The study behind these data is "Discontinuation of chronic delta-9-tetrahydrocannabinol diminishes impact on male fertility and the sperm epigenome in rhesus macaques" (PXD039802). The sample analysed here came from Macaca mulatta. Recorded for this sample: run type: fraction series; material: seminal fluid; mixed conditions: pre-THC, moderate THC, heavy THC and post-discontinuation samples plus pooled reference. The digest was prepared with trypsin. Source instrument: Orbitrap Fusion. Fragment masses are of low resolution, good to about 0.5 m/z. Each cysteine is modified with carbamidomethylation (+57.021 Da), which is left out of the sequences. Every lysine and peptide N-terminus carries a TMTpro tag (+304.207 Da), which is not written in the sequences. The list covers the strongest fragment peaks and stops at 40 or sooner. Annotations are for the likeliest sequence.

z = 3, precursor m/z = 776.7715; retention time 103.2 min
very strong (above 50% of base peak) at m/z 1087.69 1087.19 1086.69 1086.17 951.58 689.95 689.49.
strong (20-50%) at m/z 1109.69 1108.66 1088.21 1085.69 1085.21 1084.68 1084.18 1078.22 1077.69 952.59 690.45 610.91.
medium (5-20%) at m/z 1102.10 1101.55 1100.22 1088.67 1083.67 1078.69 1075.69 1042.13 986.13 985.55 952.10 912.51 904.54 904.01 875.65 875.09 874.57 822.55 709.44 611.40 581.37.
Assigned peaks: b2 at 581.37, b7++ at 610.91, y11++ at 689.49, b3 at 709.44, b4 at 822.55, y14++ at 874.57, b12++ at 904.01, y7 at 912.51, b5 at 951.58, b13++ at 985.55, b14++ at 1042.13, b15++ at 1077.69, y9 at 1108.66, y9 isotope at 1109.69
Candidate: FEQLELRPVLYNYLAR
Confidence: confident
Modifications: only the fixed ones
Formula: C103[13C]7H171N25[15N]2O28
Calculated monoisotopic mass: 2327.2962 Da
Matched intensity: 32%
Bond coverage: 10 of 15
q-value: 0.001
Observed mass: 2327.293 Da
Stretches of unproven order: F1-E2, L6-R7, P8-V9, L10-N12